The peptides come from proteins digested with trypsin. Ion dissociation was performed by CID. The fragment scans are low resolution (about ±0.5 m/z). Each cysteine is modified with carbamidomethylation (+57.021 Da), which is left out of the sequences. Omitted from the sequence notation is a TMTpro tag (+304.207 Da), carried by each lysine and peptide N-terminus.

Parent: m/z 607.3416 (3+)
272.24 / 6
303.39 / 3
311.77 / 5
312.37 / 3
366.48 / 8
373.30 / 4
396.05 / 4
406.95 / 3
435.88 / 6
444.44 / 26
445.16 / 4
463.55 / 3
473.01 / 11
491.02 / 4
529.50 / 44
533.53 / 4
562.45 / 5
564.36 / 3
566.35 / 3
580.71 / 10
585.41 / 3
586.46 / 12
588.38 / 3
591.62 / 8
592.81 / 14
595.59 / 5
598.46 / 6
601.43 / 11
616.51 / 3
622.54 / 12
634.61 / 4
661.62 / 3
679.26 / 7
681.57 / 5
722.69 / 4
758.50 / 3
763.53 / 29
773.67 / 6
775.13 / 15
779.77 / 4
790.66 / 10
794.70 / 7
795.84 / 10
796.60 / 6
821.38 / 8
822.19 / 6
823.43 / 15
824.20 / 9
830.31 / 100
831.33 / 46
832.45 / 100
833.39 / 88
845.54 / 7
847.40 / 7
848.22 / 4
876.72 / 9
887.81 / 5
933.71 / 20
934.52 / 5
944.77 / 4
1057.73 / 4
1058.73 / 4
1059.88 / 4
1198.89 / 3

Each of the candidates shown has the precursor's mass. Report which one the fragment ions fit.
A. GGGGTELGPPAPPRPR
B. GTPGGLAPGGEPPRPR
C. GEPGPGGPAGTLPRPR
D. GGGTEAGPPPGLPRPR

A; GGGGTELGPPAPPRPR. Matched fragment ions of the b and y series: 19 for A, 8 for B, 7 for C and 5 for D.

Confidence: very strong
Assigned peaks:
| m/z | ion |
|---|---|
| 272.24 | y_2+ |
| 444.44 | y_8++ |
| 473.01 | y_9++ |
| 529.50 | y_10++ |
| 533.53 | b_4+ |
| 601.43 | parent-H2O+++ |
| 616.51 | b_5-H2O+ |
| 622.54 | y_5+ |
| 634.61 | b_5+ |
| 763.53 | b_6+ |
| 775.13 | b_14++ |
| 790.66 | y_7+ |
| 823.43 | b_15++ |
| 876.72 | b_7+ |
| 887.81 | y_8+ |
| 933.71 | b_8+ |
| 934.52 | b_8+ M+1 |
| 944.77 | y_9+ |
| 1057.73 | y_10+ |
| 1058.73 | y_10+ M+1 |
| 1198.89 | b_11+ |